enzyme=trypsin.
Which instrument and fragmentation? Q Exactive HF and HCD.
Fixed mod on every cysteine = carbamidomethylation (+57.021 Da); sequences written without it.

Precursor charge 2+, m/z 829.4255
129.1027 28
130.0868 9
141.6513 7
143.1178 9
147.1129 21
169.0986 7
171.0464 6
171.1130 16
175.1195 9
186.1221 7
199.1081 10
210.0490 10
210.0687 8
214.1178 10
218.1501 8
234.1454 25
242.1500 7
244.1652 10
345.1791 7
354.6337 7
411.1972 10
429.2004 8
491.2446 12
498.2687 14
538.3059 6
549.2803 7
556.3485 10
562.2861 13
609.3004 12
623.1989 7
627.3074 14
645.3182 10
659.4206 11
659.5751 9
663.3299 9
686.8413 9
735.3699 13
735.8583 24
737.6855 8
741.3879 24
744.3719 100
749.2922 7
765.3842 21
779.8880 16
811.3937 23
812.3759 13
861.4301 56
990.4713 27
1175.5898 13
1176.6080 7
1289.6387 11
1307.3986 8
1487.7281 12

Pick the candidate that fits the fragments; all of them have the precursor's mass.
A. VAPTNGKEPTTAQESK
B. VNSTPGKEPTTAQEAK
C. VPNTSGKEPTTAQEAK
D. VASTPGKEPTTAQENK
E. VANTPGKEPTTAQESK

A, VAPTNGKEPTTAQESK.

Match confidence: confident
Peak labels:
y_1-H2O 129.1027
y_1-NH3 130.0868
a_2 143.1178
y_1 147.1129
internal AP 169.0986
b_2 171.1130
internal GK 186.1221
internal PT 199.1081
y_2 234.1454
y_3-H2O 345.1791
internal EPTT 429.2004
y_4 491.2446
b_10^2 498.2687
y_5 562.2861
internal PTNGKE 627.3074
y_12^2 645.3182
y_6 663.3299
y_13-H2O^2 686.8413
y_14-H2O^2 735.3699
y_14-NH3^2 735.8583
y_14^2 744.3719
y_15^2 779.8880
y_8 861.4301
y_9 990.4713
y_11 1175.5898
y_12 1289.6387
y_14 1487.7281